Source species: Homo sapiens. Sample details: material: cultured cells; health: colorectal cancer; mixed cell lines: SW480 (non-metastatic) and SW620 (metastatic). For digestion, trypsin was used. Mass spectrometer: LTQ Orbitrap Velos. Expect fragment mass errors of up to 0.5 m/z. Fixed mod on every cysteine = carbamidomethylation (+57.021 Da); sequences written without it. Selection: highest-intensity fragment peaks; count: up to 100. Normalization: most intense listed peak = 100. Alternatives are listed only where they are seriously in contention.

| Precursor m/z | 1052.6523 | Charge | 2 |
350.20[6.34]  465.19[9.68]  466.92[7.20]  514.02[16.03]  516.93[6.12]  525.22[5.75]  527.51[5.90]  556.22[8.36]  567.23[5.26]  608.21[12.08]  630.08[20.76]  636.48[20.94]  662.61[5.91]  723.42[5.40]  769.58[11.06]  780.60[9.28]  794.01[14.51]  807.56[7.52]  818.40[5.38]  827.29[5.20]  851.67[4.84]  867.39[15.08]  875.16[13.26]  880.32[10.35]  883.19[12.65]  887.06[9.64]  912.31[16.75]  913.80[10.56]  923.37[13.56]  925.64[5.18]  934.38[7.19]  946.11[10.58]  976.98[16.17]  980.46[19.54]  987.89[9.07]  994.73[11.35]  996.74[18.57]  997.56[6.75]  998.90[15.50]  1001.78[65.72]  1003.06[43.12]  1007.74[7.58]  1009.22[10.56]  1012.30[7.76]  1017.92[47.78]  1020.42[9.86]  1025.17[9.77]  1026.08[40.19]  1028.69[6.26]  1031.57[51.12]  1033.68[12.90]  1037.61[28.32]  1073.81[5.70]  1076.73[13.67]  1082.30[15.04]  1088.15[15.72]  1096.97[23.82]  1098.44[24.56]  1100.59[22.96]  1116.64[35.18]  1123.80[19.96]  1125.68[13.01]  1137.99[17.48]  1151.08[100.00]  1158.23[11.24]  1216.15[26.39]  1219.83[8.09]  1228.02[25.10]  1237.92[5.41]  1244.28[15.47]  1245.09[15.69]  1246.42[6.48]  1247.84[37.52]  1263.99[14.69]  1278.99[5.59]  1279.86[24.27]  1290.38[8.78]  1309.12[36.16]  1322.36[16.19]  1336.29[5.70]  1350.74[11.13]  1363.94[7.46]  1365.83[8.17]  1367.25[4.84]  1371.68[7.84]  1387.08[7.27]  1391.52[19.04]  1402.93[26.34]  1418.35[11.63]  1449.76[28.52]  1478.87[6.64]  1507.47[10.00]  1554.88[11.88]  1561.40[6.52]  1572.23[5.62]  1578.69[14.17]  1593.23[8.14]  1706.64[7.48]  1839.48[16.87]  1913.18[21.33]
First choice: AALQELLSKGLIKLVSKHR [90%]
Mods: none; Molecular formula: C95H170N28O25; Theoretical neutral mass: 2103.2892 Da; Precursor mass error: +0.4 ppm; Matched intensity: 13%; Cleavages seen: 5 of 18; Organism: Homo sapiens
Fragment ions: 527.51 (y4+); 867.39 (y7+); 980.46 (y8+); 1151.08 (y10+); 1278.99 (y11+); 1237.92 (b12+); 1076.73 (y9-NH3+); 1219.83 (b12-H2O+); 1913.18 (b18-NH3+); 1365.83 (y12+ or b13+)